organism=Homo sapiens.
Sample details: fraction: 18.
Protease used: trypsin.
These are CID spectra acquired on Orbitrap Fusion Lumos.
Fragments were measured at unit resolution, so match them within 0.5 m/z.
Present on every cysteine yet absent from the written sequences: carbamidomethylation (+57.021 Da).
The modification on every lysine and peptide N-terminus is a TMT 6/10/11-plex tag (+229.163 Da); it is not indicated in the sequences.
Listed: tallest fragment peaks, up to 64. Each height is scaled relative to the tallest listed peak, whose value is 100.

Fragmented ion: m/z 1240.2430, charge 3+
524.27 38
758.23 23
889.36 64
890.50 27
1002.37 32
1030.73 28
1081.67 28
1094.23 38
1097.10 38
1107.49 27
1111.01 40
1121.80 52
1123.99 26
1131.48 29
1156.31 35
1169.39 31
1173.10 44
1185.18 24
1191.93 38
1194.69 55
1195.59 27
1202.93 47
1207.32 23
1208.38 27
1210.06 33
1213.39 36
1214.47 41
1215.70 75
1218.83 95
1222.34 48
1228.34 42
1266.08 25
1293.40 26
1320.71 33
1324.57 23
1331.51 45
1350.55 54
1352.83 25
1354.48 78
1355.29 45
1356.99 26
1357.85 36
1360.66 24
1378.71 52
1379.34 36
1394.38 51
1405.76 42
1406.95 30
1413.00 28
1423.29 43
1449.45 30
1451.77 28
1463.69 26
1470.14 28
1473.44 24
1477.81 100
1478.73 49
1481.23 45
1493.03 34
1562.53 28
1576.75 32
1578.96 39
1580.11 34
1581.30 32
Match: SNLFEDATSALVTGQSYENMVTEIMSM[Oxidation]GYER
How sure: good
Modified residues: oxidation on M27 | Cleavages seen: 12 of 30 | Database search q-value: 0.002 | Organism: Homo sapiens | Precursor neutral mass: 3717.707 Da | Residues whose order the peaks leave open: S1-A7, S9-L11, G14-E18, N19-M20, V21-T22, S26-M27, G28-R31
Peak annotations:
524.27 y4
758.23 y6
889.36 y7
890.50 y7 isotope
1002.37 y8
1107.49 b8
1121.80 y19^2+
1131.48 y9
1194.69 b9 or b20^2+
1331.51 y11
1356.99 y24^2+
1360.66 b11-18
1378.71 b11
1477.81 b12
1478.73 b12 isotope
1481.23 b25^2+
1576.75 y13
1578.96 b13
1580.11 b13 isotope